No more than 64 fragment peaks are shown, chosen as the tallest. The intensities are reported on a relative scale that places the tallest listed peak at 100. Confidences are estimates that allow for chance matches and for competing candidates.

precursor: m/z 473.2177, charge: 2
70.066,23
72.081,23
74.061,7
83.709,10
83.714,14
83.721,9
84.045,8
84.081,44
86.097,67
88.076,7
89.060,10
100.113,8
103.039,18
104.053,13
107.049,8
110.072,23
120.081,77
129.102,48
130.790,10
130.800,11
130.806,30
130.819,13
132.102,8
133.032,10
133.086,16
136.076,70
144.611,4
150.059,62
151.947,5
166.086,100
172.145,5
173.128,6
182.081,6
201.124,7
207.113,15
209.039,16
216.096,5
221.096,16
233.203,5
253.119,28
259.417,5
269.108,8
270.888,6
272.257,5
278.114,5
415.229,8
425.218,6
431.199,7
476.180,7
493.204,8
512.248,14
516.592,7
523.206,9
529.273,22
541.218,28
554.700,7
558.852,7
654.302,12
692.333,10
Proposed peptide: MHSNAIAAM [99%]
Monoisotopic mass: 944.4208 Da; Error: +0.0 ppm; Bonds covered: 5 of 8; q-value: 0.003; Protein match: Zinc finger and BTB domain-containing protein 38 (ZBTB38, Q8NAP3); Residues: 728-736; Neutral mass: 944.421 Da; Stretches of unproven order: M1-H2, S3-A5
Marked peaks: 150.059 y1, 221.096 y2, 269.108 b2, 541.218 b5, 654.302 b6, 523.206 b5-H2O, 86.097 immonium L/I, 104.053 immonium M, 110.072 immonium H

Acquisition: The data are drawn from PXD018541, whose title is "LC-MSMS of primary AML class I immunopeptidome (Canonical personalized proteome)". The biological material was derived from Homo sapiens. Sample details: material: leukemic blasts; clinical group: acute myeloid leukemia; extract: MHC class I peptides. The analysis was done without digesting the sample with a protease. Acquisition was done on Q Exactive HF.